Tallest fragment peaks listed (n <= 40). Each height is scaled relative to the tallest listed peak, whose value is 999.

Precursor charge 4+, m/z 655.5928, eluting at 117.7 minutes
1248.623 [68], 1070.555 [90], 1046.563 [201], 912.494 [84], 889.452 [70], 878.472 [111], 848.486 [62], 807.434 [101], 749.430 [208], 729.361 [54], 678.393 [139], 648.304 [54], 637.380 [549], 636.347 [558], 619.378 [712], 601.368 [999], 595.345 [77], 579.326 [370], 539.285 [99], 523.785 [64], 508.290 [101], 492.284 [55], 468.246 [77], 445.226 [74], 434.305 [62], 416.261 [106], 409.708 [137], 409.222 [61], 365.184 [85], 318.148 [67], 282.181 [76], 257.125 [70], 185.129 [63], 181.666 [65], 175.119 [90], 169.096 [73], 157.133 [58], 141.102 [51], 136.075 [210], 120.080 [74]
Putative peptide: M(+15.99)GISAATVAALGQALSDPAAEVAVYAR
Certainty: strong, 90%
Molecular formula: C113H187N31O38S; Precursor error: +1.8 ppm; Backbone bonds with an ion: 12 of 26; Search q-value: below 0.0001; Source protein: ESX-5 secretion-associated protein EspG5 (espG5, O53943); Position in protein: 202-228; Neutral mass: 2618.342 Da
Ions assigned:
136.075: immonium Y
175.119: y1
257.125: internal-GQA
318.148: b3
409.222: y3
508.290: y4
523.785: y10++
579.326: y5
648.304: b7
678.393: y6
729.361: b8-H2O
807.434: y7
878.472: y8
889.452: b10
1046.563: y10
1248.623: y12
Probable second peptide in the scan: ADPALALELGTYLGYGALR, charge 3, m/z 655.36; its peaks: y4 416.261, b5 468.246, b6 539.285, y6 636.347, y7 749.430, y8 912.494

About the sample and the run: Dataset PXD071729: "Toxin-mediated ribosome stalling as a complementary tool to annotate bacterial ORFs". The material is from Mycobacterium tuberculosis H37Rv. enzyme=trypsin. Instrument for these spectra: Orbitrap Eclipse.